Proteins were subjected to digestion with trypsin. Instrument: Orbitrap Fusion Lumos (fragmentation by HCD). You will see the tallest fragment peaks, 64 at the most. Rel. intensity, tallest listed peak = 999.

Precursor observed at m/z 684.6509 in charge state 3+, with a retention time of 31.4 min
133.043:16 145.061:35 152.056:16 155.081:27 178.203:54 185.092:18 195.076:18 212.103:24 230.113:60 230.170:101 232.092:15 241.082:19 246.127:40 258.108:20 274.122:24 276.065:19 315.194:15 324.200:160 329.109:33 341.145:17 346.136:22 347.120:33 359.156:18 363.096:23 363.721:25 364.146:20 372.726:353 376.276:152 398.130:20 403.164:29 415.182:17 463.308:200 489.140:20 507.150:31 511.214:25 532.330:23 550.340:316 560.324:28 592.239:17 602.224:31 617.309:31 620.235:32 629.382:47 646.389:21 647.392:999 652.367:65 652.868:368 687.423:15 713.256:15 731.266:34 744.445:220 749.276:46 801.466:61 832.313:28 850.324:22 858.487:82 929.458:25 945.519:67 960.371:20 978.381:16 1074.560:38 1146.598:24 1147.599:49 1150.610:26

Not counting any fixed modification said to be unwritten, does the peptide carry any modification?
Modified: yes (carbamidomethylation on C5 and a TMT 6/10/11-plex tag on K18).

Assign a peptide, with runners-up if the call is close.
* SGSDC[+57.0215]LETQESGGPPSSK[+229.1629] 0.99

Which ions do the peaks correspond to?
376.276: y1 +K[+229.1629]
463.308: y2 +S
550.340: y3 +S
647.392: y4 +P
324.200: y4^2+
744.445: y5 +P
372.726: y5^2+
801.466: y6 +G
858.487: y7 +G
945.519: y8 +S
1074.560: y9 +E
145.061: b2 +SG
232.092: b3 +S
347.120: b4 +D
507.150: b5 +C[+57.0215]
620.235: b6 +L
749.276: b7 +E
850.324: b8 +T
978.381: b9 +Q
532.330: y3-H2O
629.382: y4-H2O
315.194: y4-H2O^2+
363.721: y5-H2O^2+
329.109: b4-H2O
489.140: b5-H2O
602.224: b6-H2O
731.266: b7-H2O
832.313: b8-H2O
960.371: b9-H2O
592.239: a6
155.081: int GP
185.092: int PS
212.103: int GGP
230.113: int TQ
246.127: int C[+57.0215]L-CO
258.108: int QE
274.122: int C[+57.0215]L
276.065: int DC[+57.0215]
341.145: int ETQ-H2O
359.156: int ETQ
363.096: int SDC[+57.0215]
403.164: int C[+57.0215]LE
133.043: immonium C(cam)
230.170: intact tag

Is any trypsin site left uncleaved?
Zero missed sites.